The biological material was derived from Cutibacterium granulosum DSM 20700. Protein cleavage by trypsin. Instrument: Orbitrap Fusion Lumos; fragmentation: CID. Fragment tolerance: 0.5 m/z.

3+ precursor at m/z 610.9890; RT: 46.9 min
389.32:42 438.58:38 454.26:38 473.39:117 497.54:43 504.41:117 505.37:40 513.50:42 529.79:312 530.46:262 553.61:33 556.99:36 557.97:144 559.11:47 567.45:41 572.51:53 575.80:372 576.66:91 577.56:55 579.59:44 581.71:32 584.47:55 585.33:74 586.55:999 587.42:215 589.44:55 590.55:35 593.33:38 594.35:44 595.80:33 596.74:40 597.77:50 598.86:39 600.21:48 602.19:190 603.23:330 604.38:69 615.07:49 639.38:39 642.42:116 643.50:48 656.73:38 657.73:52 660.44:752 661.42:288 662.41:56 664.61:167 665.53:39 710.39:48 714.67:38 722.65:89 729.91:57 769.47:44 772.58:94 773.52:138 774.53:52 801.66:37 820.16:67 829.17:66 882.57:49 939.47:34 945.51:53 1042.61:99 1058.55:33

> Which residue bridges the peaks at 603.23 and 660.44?
The step is 57.21; glycine (G) has residue mass 57.02 and matches it.

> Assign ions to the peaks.
mz,ion
389.32,y3 +TLR
504.41,y4 +D
603.23,y5 +V
660.44,y6 +G
773.52,y7 +L
945.51,b9
473.39,b9++
1058.55,b10 +L
529.79,b10++
586.55,b11++ +L
664.61,b13++ +GV
772.58,b15++ +DT
642.42,y6-H2O
505.37,y4 M+1
643.50,y6-H2O M+1
661.42,y6 M+1
774.53,y7 M+1

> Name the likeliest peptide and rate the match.
  RASC[Carbamidomethyl]EQAAALLGVDTLR (0.99)

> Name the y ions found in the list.
y3, y4, y5, y6 and y7.

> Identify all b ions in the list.
b9, b10, b11, b13 and b15.

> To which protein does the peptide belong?
Galactokinase (H641_04738, U1EZ08), residues 266 to 282.

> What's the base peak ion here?
mz=586.55; ion=b11++; description=the first 11 residues (RASCEQAAALL), charge 2+